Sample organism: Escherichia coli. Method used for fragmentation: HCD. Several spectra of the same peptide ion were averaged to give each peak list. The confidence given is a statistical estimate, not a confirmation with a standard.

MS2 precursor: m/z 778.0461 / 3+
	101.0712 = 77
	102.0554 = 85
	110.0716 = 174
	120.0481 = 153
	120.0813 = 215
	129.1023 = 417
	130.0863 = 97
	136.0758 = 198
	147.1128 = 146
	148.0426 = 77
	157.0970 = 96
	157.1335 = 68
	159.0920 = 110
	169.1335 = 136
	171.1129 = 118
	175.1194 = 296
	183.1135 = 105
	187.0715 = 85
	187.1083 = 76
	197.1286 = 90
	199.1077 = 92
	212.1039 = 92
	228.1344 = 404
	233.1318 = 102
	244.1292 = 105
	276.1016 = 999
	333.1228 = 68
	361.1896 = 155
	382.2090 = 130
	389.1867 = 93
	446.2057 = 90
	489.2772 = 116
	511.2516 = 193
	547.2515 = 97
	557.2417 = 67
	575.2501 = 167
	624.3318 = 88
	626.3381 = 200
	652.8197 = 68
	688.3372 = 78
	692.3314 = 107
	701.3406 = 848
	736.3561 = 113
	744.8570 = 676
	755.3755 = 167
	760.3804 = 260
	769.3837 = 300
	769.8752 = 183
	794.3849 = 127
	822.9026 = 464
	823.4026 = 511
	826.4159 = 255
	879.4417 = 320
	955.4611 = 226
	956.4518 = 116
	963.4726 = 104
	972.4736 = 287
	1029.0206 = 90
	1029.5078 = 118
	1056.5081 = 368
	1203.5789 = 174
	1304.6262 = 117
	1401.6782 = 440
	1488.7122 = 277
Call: AGM(ox)IGEIGVSPTFTEAEHNSLR
Reliability: very strong
Runners-up: nothing close
PTMs: oxidation on M3
Bond coverage: 17 of 21
Fragment annotation: {"175.1194": "y1", "489.2772": "y4", "626.3381": "y5", "755.3755": "y6", "826.4159": "y7", "955.4611": "y8", "1056.5081": "y9", "1203.5789": "y10", "1304.6262": "y11", "652.8197": "y11++", "1401.6782": "y12", "701.3406": "y12++", "1488.7122": "y13", "744.8570": "y13++", "794.3849": "y14++", "822.9026": "y15++", "879.4417": "y16++", "972.4736": "y18++", "1029.0206": "y19++", "276.1016": "b3", "389.1867": "b4", "446.2057": "b5", "575.2501": "b6", "688.3372": "b7", "692.3314": "y12-H2O++", "963.4726": "y18-H2O++", "212.1039": "b3-CH4SO", "382.2090": "b5-CH4SO", "511.2516": "b6-CH4SO", "557.2417": "b6-H2O", "624.3318": "b7-CH4SO", "101.0712": "a2", "361.1896": "a4", "547.2515": "a6", "129.1023": "internal-GV-CO", "157.0970": "internal-GV", "171.1129": "internal-IG", "187.0715": "internal-GE", "187.1083": "internal-VS", "199.1077": "internal-PT", "244.1292": "internal-GVS", "102.0554": "immonium E", "110.0716": "immonium H", "120.0813": "immonium F", "823.4026": "y15++ isotope", "956.4518": "y8 isotope", "1029.5078": "y19++ isotope"}